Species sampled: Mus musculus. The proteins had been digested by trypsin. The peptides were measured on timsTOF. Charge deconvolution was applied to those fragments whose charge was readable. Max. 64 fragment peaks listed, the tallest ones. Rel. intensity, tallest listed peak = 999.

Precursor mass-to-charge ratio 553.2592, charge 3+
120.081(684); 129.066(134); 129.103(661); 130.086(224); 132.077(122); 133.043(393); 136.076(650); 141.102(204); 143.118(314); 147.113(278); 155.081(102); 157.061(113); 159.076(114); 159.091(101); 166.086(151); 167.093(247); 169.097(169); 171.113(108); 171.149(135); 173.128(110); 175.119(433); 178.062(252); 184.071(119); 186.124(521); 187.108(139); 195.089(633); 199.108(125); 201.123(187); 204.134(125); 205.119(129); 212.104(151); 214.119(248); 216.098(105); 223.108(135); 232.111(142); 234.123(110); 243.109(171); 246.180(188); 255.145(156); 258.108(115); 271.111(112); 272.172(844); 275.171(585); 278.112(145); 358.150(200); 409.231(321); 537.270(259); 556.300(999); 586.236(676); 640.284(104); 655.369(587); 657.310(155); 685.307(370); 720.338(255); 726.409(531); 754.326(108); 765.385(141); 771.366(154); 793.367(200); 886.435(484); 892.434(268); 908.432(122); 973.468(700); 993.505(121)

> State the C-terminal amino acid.
Arginine (R)

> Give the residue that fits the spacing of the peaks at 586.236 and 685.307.
That is a gap of 99.071, so it matches valine (V) (residue mass 99.068).

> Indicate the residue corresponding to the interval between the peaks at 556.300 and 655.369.
Peak-to-peak difference 99.069; matches valine (V), residue mass 99.068.

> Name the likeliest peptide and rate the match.
* GHYNNVSC(+57.02)AVFHPR - 0.99

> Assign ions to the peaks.
556.30  y(4)
272.17  y(2)
973.47  y(8)
120.08  F immonium
586.24  b(5)
136.08  Y immonium
195.09  b(2)
655.37  y(5)
726.41  y(6)
186.12  internal NV-CO
886.44  y(7)
175.12  y(1)
133.04  C(cam) immonium
685.31  b(6)
409.23  y(3)
143.12  internal AV-CO
214.12  internal NV
167.09  a(2)
358.15  b(3)
169.10  internal VS-H2O
255.15  y(2)-NH3
657.31  a(6)
278.11  internal YN
187.11  internal VS
205.12  y(3)^2
754.33  b(7)-H2O
171.11  internal AV

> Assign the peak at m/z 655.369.
m/z 655.369 is assigned as y(5), that is, the last 5 residues (VFHPR), charge 1+.

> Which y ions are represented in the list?
y1, y2, y3, y4, y5, y6, y7 and y8.

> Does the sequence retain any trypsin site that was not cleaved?
No, none.